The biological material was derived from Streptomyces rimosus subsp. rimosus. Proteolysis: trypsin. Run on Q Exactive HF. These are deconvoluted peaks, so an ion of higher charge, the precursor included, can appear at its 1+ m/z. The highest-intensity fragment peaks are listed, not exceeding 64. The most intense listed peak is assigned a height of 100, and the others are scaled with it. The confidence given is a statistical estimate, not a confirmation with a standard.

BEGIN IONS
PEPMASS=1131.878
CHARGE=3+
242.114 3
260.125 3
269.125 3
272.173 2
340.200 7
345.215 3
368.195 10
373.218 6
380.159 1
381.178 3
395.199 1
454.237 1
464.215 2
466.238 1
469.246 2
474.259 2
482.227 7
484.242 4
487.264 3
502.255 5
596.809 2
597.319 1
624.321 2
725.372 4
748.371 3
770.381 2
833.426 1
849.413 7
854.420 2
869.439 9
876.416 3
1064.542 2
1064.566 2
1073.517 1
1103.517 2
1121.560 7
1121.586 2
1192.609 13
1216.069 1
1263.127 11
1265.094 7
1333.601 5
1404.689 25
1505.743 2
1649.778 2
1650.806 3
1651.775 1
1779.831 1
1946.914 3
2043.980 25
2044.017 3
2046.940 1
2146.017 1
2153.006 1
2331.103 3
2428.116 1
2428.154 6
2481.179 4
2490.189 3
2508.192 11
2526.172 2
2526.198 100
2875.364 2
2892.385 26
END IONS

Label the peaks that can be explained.
242.11 [b3-H2O] | 260.13 [b3] | 269.13 [PGGG internal] | 368.20 [PGGGV internal] | 373.22 [y3] | 381.18 [PPGE internal] | 469.25 [y4-H2O] | 474.26 [a5] | 482.23 [PPGET internal] | 484.24 [b5-H2O] | 487.26 [y4] | 502.26 [b5] | 596.81 [y11++] | 624.32 [y5] | 725.37 [y6] | 770.38 [b9] | 854.42 [y7] | 869.44 [b10] | 1064.54 [y9] | 1121.56 [y10] | 1192.61 [y11] | 1404.69 [y13] | 1505.74 [y14] | 1649.78 [y16] | 1946.91 [y19] | 2043.98 [y20] | 2331.10 [y23] | 2428.15 [y24] | 2508.19 [y25-NH3] | 2875.36 [y30-NH3] | 2892.39 [y30]

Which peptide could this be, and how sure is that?
TTGLEPGGGVPPGETPPAEGSTPDAGPLETHNPTR
Confidence: secure, 99%

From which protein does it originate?
Uncharacterized protein (SRIMR7_04700, A0ABY3YTZ6), residues 15 to 49.

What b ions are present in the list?
b3, b5, b9 and b10.

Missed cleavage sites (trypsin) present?
Missed sites: 0.